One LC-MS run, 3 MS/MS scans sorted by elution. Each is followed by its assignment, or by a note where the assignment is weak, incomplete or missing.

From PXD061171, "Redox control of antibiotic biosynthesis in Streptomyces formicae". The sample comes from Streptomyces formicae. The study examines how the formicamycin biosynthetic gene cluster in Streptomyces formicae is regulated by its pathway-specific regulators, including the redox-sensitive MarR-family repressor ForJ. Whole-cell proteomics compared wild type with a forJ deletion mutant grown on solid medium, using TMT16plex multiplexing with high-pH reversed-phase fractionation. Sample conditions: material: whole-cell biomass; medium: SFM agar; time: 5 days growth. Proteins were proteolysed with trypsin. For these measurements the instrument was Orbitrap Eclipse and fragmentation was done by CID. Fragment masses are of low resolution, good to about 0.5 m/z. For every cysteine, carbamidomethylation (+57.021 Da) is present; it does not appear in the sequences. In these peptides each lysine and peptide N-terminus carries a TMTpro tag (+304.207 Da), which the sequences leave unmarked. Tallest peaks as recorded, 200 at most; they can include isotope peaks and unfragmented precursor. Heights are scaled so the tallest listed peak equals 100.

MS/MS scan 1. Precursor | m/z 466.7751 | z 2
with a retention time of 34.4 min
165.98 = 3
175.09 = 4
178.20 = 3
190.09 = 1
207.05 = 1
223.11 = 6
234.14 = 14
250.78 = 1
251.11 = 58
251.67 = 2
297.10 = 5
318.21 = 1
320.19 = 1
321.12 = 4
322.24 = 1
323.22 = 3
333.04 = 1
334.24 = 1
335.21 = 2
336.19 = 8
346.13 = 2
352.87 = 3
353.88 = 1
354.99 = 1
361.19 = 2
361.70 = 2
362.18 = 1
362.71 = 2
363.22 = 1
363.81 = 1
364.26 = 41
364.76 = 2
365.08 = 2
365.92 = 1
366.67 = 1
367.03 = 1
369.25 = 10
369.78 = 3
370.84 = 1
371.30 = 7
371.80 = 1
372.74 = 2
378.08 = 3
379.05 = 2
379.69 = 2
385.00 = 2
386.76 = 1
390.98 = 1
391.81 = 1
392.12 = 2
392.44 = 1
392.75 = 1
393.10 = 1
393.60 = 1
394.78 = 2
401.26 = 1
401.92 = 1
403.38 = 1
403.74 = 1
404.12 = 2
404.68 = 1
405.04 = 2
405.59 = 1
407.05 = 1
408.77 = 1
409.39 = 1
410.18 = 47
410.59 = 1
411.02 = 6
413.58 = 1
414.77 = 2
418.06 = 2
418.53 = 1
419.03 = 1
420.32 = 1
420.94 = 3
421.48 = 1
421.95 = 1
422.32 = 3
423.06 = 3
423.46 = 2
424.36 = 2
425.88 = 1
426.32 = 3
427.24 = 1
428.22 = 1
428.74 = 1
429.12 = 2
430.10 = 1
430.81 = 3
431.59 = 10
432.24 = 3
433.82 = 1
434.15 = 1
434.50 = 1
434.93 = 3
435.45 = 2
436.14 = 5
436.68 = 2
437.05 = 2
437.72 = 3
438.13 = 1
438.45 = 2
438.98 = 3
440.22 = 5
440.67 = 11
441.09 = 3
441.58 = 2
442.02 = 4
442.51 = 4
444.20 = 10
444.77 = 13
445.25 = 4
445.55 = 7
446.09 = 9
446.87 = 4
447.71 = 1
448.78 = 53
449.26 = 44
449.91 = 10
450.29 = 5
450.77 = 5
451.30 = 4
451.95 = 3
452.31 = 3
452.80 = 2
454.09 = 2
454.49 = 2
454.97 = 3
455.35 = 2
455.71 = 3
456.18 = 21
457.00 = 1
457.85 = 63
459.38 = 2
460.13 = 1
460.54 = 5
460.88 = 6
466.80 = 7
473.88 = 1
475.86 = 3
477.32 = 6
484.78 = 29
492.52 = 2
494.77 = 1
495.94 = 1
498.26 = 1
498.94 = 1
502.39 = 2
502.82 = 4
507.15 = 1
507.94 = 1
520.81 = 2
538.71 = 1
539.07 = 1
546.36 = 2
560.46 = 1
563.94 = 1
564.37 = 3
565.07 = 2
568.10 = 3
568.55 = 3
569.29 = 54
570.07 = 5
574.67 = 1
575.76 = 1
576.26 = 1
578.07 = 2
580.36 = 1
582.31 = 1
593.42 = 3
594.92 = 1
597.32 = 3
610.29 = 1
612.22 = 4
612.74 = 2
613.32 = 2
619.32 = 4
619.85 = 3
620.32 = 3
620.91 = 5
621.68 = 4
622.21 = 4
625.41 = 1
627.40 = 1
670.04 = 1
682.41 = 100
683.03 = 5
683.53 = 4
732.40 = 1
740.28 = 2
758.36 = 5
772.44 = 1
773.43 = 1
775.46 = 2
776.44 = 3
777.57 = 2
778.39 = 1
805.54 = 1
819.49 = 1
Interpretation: unidentified

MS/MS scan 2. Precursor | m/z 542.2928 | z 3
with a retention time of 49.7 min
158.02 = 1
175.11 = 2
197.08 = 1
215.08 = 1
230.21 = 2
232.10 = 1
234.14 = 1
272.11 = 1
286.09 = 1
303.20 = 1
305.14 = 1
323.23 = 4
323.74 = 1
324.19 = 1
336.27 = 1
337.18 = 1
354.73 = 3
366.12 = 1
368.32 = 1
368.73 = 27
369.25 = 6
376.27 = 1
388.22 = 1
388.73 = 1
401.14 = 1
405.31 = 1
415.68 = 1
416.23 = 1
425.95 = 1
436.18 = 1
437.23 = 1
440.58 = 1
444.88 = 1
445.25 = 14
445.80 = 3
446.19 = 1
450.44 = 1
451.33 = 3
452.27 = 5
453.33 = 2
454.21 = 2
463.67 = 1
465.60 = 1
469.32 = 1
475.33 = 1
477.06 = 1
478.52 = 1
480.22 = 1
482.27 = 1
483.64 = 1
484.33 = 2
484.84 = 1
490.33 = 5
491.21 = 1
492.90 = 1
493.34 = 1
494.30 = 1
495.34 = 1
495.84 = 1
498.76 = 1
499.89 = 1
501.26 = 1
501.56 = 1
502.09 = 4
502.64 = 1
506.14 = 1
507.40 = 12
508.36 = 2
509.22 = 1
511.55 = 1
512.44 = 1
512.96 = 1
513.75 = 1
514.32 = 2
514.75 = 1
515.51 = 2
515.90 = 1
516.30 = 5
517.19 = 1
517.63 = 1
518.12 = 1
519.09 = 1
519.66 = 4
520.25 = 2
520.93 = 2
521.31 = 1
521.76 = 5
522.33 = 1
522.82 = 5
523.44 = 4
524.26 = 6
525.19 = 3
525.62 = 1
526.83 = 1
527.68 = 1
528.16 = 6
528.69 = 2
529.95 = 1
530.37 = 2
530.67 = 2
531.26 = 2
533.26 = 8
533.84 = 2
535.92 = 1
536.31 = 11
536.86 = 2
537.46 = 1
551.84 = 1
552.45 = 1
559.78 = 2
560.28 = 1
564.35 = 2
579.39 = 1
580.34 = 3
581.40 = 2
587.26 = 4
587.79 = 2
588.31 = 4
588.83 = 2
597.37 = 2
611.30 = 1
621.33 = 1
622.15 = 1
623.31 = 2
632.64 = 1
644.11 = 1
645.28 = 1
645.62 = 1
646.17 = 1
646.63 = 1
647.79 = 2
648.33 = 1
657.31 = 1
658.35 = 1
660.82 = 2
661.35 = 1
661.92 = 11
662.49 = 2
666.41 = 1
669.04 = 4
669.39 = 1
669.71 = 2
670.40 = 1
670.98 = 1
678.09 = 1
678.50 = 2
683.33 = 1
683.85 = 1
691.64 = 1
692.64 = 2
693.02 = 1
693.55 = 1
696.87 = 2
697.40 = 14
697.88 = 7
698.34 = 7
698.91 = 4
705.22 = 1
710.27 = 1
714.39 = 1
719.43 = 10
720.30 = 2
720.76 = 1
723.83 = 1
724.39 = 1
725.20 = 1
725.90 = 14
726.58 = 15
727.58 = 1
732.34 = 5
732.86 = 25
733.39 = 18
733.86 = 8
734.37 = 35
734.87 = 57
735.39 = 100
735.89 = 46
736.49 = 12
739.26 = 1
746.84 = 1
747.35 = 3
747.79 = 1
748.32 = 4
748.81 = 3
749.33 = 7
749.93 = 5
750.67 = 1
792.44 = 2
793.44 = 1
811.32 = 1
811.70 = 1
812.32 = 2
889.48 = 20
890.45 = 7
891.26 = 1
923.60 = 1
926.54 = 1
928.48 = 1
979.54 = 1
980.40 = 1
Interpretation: not identified

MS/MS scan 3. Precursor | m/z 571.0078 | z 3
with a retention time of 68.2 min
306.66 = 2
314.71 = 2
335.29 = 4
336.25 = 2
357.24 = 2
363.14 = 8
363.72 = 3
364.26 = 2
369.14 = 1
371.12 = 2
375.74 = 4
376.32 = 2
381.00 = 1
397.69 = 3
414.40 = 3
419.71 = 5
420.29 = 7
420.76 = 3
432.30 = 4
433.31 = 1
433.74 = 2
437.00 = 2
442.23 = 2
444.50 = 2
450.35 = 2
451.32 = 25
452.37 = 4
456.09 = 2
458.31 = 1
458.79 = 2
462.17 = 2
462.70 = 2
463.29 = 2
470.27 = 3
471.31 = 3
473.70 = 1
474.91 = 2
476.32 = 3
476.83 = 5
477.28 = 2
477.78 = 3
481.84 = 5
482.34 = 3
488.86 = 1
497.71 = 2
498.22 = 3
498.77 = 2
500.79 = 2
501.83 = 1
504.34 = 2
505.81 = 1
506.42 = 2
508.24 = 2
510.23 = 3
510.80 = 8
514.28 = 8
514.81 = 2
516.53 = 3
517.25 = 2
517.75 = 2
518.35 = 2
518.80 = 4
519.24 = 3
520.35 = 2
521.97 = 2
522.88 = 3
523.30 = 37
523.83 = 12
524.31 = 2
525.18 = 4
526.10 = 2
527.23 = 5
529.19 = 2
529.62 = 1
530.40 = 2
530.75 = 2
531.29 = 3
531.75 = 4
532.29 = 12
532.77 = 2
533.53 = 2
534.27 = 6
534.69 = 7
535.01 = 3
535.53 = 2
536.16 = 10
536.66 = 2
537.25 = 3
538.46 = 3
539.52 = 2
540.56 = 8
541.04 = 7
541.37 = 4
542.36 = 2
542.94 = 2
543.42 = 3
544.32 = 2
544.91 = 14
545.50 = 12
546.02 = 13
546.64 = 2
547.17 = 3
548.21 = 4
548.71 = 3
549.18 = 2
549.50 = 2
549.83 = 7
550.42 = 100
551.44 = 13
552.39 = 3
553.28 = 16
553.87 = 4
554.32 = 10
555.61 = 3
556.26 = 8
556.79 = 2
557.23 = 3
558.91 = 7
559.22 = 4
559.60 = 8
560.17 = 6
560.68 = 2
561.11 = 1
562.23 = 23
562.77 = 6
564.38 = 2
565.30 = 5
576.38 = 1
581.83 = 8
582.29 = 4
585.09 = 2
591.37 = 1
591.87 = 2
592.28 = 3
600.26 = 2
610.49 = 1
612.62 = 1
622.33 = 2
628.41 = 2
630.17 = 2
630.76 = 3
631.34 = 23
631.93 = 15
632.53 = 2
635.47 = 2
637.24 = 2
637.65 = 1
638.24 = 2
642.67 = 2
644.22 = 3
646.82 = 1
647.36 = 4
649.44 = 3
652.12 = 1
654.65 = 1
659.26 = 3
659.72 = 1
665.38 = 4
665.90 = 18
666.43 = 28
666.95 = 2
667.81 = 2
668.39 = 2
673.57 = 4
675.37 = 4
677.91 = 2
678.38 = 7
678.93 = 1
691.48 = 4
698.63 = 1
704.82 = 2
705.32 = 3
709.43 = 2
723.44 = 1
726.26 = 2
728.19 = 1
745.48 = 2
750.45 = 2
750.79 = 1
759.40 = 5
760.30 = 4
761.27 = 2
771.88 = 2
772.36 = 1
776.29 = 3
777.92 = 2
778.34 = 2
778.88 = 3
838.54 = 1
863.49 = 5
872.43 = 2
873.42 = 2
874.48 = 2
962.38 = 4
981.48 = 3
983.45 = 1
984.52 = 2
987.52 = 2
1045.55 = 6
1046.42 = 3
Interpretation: unidentified